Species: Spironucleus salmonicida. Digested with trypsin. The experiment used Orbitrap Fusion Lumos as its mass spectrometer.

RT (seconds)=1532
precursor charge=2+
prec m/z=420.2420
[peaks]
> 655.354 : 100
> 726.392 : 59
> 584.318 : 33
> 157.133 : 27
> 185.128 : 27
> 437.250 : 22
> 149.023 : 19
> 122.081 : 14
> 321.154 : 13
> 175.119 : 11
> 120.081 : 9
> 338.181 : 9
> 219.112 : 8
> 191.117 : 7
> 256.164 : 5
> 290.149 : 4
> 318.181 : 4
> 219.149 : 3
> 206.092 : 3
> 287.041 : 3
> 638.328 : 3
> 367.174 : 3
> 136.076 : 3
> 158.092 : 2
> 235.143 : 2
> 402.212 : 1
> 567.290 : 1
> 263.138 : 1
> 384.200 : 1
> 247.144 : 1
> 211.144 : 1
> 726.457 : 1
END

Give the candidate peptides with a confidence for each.
- LAAFVYR	99%

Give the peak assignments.
655.35 y5
726.39 y6
584.32 y4
157.13 a2
185.13 b2
437.25 y3
321.15 y2-NH3
175.12 y1
120.08 imm F
338.18 y2
219.11 internal AF
191.12 internal AF-CO
256.16 b3
290.15 internal AAF
318.18 internal AFV
219.15 internal FV-CO
638.33 y5-NH3
136.08 imm Y
158.09 y1-NH3
235.14 internal VY-CO
567.29 y4-NH3
263.14 internal VY
247.14 internal FV

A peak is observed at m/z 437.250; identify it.
It is y3 at m/z 437.250: the last 3 residues (VYR), charge 1+.

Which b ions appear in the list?
b2 and b3.

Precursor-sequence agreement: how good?
Computed m/z 420.2423, giving -0.8 ppm error.